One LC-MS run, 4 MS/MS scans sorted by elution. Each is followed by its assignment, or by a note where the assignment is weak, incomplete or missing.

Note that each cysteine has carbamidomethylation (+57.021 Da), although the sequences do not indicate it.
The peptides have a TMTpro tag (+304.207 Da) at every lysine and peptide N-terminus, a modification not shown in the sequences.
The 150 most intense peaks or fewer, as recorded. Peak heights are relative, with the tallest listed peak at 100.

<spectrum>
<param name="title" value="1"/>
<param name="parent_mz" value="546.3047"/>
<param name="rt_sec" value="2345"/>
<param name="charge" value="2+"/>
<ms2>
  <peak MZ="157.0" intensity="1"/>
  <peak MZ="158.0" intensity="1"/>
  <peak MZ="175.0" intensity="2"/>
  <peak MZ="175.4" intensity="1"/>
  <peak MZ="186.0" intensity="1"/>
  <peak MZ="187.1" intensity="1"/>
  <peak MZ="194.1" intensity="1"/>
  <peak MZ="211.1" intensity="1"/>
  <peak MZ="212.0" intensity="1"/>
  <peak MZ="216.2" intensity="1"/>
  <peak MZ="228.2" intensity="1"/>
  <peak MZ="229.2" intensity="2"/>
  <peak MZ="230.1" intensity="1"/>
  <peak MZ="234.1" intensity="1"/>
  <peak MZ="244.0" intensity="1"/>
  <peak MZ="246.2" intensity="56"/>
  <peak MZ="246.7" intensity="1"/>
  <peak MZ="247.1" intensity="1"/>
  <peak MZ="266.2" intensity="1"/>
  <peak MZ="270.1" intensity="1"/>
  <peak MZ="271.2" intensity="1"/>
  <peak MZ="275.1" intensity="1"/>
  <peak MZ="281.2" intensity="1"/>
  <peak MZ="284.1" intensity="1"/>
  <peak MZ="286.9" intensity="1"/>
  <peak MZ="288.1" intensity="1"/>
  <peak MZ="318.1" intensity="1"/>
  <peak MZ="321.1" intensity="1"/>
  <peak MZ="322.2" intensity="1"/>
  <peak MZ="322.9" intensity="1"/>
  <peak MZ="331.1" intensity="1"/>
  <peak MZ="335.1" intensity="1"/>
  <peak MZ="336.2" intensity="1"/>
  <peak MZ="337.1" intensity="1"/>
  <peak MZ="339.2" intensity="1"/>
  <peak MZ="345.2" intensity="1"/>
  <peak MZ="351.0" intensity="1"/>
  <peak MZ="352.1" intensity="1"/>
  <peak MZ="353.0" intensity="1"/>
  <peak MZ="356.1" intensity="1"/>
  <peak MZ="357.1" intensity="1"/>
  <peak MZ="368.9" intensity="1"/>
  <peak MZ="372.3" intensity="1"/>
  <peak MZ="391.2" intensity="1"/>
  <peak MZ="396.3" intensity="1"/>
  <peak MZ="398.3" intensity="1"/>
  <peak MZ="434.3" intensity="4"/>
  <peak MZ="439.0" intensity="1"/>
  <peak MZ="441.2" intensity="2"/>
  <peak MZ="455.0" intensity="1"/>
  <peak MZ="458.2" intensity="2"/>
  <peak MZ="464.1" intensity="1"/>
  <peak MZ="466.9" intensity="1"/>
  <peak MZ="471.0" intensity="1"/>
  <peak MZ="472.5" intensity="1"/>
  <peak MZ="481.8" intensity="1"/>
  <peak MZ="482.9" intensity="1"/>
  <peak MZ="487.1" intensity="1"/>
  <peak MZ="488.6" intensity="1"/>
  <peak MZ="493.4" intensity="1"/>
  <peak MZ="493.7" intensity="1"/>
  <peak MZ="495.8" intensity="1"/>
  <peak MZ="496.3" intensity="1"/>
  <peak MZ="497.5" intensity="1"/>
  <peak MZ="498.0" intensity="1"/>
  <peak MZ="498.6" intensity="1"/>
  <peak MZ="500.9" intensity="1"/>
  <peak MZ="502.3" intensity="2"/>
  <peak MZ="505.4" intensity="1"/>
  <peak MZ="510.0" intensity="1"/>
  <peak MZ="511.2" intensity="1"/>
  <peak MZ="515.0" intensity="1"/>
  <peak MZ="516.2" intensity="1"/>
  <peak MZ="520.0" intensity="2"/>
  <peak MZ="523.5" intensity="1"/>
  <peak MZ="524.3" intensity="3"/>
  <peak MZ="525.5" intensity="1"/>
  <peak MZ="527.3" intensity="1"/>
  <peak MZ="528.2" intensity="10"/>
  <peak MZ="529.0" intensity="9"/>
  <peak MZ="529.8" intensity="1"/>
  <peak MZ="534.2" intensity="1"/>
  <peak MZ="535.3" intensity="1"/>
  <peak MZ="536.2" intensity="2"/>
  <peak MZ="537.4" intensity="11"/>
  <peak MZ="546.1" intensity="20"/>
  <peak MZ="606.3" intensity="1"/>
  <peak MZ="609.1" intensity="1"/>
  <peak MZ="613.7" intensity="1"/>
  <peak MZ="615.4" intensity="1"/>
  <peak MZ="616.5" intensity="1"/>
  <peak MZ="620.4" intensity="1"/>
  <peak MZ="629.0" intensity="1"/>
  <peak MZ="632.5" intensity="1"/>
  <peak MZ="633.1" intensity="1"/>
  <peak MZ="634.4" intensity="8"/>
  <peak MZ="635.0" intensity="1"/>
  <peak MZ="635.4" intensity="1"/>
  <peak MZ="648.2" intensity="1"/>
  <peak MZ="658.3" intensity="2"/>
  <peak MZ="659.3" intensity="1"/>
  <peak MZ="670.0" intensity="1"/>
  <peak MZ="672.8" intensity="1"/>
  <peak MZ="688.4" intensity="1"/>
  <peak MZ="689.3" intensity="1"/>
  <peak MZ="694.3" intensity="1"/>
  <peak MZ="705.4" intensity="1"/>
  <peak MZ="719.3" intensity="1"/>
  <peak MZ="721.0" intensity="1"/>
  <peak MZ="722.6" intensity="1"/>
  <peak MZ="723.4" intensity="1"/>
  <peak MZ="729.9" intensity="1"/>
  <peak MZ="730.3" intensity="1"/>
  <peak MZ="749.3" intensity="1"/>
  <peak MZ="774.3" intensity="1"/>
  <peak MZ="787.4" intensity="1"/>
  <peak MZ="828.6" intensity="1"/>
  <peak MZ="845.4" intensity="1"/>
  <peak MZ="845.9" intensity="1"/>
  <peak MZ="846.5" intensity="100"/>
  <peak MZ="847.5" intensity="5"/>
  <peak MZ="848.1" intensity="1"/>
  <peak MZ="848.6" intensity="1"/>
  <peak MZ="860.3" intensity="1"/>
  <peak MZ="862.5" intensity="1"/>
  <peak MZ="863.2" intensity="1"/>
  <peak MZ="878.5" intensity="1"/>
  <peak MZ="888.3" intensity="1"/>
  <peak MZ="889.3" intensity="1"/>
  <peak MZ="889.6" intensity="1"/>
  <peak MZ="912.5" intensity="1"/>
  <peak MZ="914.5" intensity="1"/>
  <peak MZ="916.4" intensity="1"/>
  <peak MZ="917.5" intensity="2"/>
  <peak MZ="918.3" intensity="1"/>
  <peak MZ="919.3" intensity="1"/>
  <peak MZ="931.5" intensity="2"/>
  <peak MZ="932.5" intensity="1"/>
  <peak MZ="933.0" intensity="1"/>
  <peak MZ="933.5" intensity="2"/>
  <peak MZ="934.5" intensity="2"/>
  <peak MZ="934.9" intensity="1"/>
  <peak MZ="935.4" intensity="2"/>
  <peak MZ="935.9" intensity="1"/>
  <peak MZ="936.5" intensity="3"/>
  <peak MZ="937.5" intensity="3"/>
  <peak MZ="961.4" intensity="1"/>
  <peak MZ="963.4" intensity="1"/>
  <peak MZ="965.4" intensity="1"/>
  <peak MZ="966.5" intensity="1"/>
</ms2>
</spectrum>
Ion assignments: 229.2 = y2-NH3, 246.2 = y2, 434.3 = b1, 537.4 = prec-H2O++, 634.4 = b3, 658.3 = y6, 659.3 = y6 iso1, 846.5 = b5, 847.5 = b5 iso1
Sequences that fit:
- ETVPDAR | low, 55%

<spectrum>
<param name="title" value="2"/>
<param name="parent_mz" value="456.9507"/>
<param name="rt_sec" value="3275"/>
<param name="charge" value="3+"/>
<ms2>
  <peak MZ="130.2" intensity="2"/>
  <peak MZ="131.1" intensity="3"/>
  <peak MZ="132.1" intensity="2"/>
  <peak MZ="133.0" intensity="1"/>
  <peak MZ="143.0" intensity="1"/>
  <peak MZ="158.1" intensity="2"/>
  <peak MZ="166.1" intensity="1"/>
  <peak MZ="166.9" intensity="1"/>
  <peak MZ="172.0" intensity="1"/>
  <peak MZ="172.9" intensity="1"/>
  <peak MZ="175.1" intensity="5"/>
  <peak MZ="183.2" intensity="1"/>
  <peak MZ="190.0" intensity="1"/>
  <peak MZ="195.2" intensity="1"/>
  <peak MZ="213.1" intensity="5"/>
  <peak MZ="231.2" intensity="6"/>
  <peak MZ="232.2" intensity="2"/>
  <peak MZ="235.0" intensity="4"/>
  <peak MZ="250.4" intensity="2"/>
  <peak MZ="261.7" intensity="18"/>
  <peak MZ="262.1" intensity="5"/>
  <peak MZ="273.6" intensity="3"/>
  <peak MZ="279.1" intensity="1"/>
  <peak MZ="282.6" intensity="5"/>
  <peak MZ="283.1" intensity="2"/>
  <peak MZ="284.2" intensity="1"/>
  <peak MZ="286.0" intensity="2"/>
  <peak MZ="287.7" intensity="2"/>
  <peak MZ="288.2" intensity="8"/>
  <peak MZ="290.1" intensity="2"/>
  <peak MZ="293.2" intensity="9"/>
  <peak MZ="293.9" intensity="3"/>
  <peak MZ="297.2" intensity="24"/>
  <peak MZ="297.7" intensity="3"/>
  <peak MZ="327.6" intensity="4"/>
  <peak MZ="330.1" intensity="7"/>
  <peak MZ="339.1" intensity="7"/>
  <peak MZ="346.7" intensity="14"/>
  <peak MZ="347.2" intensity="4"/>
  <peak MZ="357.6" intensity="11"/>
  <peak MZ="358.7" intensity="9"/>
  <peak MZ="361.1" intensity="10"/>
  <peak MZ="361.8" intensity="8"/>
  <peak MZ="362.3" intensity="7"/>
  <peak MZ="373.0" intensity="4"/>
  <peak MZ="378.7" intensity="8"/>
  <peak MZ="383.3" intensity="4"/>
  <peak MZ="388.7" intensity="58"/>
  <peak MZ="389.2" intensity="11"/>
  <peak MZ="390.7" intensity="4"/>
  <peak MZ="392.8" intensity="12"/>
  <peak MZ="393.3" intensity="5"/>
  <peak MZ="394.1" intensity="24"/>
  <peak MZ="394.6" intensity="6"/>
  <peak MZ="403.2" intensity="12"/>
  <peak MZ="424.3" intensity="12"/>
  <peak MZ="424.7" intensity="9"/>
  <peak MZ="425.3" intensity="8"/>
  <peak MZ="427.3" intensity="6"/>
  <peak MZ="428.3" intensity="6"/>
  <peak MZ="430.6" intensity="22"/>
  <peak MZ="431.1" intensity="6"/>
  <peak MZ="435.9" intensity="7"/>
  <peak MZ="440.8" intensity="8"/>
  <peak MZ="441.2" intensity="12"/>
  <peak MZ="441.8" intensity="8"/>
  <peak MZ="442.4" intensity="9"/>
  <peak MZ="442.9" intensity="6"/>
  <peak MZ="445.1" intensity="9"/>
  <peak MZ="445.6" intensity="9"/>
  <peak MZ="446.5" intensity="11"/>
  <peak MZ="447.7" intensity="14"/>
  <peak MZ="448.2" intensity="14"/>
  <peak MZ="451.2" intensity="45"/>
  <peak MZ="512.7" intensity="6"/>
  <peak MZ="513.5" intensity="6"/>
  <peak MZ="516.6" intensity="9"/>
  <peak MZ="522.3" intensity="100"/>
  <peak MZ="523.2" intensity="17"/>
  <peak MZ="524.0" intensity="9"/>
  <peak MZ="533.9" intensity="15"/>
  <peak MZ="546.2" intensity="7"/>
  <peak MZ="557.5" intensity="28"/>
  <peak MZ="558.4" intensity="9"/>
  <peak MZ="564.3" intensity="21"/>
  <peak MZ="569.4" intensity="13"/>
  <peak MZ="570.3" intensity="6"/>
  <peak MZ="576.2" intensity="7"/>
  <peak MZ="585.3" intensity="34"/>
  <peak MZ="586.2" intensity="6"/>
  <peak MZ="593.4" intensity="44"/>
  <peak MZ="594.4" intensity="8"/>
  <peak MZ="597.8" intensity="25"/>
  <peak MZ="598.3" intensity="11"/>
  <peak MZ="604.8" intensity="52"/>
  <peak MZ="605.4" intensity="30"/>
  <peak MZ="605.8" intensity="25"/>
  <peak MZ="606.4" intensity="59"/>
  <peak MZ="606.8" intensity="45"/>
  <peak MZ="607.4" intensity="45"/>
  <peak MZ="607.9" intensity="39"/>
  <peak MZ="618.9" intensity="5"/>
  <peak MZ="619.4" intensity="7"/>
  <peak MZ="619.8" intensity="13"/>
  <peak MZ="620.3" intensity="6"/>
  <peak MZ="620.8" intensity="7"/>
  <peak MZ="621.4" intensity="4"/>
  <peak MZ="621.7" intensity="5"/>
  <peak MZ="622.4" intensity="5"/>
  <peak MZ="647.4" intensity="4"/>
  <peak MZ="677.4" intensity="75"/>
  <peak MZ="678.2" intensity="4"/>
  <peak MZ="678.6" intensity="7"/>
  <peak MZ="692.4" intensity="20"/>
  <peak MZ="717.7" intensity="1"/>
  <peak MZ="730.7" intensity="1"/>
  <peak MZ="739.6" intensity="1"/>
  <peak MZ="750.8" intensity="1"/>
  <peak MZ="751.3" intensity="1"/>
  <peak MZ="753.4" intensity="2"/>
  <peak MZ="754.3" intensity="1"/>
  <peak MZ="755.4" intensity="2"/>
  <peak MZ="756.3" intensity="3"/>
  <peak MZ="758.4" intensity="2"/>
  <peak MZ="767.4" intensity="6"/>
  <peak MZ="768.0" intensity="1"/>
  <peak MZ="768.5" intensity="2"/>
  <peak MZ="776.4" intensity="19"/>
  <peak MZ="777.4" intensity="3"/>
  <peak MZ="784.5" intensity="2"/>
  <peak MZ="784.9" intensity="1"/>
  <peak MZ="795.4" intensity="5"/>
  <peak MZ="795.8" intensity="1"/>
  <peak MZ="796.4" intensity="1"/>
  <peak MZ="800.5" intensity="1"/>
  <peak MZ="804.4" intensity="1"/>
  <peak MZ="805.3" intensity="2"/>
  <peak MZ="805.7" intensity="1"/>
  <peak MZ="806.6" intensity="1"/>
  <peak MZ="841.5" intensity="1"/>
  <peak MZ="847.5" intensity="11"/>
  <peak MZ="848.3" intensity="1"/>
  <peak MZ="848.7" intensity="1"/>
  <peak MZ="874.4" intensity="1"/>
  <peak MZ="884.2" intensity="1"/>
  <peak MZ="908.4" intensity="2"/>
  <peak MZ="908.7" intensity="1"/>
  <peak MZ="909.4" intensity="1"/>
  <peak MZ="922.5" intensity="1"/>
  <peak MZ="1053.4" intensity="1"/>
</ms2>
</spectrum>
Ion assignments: 175.1 = y1, 293.2 = y6++, 392.8 = b4++, 431.1 = y4, 441.2 = b5++, 451.2 = prec-H2O+++, 533.9 = b7++, 569.4 = b8++, 585.3 = y6, 586.2 = y6 iso1, 597.8 = b9++, 795.4 = y8
Sequences that fit:
- RLPLPGQAGR | low, 60%

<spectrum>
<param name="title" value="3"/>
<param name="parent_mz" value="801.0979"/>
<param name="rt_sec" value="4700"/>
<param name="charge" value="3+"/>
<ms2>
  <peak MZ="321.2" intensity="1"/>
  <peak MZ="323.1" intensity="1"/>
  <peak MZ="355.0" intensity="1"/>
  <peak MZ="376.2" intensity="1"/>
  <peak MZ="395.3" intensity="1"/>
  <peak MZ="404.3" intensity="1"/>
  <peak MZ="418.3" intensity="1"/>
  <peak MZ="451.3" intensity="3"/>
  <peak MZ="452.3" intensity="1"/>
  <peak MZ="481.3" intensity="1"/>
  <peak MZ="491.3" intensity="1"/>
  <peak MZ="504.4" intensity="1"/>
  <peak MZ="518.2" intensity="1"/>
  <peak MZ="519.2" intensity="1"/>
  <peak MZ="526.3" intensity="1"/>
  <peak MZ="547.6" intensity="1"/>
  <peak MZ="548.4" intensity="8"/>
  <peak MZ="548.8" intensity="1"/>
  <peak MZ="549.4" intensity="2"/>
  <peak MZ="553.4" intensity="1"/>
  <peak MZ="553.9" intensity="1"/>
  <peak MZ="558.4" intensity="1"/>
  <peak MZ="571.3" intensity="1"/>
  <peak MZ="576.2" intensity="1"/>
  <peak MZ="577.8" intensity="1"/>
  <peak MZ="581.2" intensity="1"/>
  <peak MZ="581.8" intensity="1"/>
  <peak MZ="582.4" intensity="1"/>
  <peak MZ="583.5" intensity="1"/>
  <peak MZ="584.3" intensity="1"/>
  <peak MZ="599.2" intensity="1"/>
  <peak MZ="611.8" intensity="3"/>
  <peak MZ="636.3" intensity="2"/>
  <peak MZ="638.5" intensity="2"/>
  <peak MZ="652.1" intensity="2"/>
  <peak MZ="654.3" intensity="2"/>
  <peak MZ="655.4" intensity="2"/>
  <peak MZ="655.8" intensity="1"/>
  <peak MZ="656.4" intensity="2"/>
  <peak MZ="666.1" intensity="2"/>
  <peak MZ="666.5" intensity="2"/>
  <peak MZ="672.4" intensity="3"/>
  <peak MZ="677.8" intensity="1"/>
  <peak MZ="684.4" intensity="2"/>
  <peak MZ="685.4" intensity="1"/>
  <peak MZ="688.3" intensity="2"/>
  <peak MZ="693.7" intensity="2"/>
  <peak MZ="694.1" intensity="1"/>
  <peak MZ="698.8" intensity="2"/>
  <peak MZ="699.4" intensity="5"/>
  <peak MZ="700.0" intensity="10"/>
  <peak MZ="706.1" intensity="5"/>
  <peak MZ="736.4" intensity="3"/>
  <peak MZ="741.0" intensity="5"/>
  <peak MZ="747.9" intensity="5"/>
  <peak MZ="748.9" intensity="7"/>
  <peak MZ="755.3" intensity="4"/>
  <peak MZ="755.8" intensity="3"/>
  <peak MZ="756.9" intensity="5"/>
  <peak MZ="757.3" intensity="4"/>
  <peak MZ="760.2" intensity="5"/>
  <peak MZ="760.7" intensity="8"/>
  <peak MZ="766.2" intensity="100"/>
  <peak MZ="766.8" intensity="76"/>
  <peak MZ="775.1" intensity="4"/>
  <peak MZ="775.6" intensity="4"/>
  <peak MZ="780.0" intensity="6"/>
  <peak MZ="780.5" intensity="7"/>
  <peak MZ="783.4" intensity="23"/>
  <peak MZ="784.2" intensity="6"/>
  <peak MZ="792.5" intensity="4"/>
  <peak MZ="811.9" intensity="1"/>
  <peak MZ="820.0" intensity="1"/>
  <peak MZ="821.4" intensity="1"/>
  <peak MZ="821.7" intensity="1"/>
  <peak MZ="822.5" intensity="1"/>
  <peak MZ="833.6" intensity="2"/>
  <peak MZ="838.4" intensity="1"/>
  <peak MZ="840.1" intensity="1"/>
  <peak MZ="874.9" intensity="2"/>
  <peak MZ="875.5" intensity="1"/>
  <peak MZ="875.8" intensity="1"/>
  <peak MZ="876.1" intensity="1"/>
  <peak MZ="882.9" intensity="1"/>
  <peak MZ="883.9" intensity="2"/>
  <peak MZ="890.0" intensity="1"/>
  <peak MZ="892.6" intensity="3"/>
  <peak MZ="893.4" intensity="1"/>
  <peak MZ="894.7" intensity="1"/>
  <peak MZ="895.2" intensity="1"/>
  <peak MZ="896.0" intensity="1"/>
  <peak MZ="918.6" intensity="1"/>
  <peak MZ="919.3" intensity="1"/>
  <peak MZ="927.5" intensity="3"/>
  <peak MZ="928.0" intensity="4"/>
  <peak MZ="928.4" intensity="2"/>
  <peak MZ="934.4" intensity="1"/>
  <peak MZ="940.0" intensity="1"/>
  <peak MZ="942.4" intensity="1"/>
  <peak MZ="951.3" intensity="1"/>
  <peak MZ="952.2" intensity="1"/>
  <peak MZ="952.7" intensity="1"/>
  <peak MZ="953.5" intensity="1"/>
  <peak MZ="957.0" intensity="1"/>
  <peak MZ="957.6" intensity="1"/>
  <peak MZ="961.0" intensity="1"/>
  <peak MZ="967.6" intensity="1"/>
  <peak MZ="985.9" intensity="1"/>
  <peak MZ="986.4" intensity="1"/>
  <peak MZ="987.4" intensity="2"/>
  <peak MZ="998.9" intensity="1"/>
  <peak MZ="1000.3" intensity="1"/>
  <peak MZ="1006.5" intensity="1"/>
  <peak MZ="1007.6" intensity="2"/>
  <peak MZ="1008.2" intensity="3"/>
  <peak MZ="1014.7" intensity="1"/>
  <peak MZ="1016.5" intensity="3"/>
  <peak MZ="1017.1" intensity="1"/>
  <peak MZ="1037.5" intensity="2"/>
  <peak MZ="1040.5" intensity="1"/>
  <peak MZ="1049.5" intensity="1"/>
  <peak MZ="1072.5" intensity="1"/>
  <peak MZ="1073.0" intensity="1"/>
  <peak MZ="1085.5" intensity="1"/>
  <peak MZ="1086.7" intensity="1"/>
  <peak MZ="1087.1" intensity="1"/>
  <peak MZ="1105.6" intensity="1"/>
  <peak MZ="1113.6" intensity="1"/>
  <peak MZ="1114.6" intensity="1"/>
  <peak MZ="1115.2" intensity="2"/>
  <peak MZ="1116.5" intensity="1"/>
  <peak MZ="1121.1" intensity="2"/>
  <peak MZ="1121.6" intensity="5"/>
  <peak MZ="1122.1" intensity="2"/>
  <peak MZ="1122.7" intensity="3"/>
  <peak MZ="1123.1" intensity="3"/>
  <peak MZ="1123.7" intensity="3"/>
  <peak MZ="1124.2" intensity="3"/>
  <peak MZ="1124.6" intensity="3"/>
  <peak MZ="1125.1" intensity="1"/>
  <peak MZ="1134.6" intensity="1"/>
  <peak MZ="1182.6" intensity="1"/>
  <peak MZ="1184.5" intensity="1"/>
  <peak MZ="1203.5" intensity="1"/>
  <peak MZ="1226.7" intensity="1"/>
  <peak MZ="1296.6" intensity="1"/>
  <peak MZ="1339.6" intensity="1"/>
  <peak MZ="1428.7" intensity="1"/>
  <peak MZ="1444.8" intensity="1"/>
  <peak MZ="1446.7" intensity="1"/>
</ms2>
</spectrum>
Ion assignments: no ion series assigned
Sequences that fit: unassigned

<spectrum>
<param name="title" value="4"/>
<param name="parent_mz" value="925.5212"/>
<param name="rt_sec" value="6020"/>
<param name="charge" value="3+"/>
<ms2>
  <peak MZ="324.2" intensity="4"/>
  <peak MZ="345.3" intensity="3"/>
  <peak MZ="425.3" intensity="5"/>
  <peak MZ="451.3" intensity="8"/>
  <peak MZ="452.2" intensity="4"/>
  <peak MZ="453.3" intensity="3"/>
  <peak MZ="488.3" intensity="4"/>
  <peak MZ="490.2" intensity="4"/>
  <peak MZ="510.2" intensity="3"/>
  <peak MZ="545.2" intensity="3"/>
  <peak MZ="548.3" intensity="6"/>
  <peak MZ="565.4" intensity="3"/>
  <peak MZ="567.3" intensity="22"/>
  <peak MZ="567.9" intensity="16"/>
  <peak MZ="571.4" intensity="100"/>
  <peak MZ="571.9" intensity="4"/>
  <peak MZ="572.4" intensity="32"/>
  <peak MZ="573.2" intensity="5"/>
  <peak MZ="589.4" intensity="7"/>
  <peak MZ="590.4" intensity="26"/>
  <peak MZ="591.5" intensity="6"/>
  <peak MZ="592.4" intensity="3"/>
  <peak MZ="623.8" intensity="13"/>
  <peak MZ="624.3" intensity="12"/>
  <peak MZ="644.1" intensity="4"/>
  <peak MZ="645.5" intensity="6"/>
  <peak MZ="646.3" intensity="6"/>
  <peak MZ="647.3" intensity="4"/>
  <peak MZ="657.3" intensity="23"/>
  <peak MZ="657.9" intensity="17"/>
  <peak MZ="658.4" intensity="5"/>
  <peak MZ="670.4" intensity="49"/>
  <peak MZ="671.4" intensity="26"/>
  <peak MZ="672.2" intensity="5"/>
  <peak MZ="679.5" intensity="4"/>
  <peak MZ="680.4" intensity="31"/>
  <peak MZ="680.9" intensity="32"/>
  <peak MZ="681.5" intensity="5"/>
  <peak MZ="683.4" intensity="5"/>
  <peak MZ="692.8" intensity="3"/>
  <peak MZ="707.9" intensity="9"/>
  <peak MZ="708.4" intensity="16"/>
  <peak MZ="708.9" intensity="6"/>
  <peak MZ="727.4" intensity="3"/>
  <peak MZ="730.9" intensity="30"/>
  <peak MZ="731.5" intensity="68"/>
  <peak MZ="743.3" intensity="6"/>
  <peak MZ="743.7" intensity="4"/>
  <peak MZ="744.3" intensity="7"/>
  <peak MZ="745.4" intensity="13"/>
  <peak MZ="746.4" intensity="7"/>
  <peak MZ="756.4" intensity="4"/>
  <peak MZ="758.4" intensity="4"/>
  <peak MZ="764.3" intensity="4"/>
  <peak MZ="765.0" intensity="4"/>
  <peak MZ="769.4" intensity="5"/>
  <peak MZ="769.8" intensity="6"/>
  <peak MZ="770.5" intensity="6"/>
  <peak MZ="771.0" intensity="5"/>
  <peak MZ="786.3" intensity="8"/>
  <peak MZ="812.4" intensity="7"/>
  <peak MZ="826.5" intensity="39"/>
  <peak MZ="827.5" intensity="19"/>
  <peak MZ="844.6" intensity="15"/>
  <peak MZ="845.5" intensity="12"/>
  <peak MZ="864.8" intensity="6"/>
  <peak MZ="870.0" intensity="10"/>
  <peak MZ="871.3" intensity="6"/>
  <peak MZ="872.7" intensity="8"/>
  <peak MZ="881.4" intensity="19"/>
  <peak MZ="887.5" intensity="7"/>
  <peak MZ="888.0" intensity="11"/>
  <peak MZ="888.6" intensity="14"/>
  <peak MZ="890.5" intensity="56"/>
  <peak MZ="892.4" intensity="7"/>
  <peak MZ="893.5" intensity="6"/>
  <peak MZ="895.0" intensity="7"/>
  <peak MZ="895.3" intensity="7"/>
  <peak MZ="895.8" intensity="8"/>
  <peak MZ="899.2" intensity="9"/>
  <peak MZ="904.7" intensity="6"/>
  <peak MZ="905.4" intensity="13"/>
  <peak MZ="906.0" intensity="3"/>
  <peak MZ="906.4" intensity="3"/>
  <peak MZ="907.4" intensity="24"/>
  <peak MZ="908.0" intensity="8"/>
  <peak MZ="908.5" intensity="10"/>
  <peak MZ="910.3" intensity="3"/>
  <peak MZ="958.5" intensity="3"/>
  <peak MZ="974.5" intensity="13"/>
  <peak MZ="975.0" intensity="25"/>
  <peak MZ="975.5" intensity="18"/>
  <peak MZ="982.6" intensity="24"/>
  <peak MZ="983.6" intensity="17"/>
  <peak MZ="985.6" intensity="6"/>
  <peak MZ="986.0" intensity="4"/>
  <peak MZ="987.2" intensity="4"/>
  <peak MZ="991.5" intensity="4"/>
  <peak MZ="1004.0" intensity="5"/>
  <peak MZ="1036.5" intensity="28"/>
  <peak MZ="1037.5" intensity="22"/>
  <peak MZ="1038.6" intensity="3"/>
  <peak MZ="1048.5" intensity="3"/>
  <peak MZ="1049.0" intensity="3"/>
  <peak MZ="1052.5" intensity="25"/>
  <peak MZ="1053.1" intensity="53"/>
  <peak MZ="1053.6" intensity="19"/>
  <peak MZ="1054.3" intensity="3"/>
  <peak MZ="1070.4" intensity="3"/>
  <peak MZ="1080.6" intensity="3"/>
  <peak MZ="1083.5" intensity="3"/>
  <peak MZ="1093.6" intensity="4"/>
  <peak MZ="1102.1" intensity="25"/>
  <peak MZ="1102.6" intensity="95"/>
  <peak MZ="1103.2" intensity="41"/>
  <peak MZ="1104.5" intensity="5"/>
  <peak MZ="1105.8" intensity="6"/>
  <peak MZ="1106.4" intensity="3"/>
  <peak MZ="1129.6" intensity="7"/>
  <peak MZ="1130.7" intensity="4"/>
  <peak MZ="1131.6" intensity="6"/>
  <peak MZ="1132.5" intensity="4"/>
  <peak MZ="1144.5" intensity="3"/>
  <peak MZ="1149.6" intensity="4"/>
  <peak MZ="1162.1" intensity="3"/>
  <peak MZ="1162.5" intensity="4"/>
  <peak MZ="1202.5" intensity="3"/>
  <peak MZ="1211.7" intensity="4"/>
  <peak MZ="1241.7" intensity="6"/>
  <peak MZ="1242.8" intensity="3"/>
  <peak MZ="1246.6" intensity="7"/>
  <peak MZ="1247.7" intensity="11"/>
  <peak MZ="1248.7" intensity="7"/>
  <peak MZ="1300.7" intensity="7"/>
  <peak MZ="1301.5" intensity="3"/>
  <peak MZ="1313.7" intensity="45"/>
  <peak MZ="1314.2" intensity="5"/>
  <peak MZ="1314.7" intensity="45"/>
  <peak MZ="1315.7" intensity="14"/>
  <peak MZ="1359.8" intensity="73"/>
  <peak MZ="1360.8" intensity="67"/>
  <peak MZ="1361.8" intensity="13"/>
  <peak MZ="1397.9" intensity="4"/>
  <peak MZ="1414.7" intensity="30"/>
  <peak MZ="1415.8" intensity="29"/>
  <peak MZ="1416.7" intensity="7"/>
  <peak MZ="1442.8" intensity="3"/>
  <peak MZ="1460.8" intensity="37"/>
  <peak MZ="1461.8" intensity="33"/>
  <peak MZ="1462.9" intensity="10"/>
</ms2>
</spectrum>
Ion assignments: no ion series assigned
Sequences that fit: unknown

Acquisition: Sample from Streptomyces formicae. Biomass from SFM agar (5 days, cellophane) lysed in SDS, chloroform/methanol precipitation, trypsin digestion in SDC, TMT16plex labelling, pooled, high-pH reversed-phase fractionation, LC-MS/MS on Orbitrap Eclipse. The sample: material: whole-cell biomass; medium: SFM agar; time: 5 days growth. The sample was digested using trypsin. Run on Orbitrap Eclipse, fragmented with CID. Fragment tolerance: 0.5 m/z.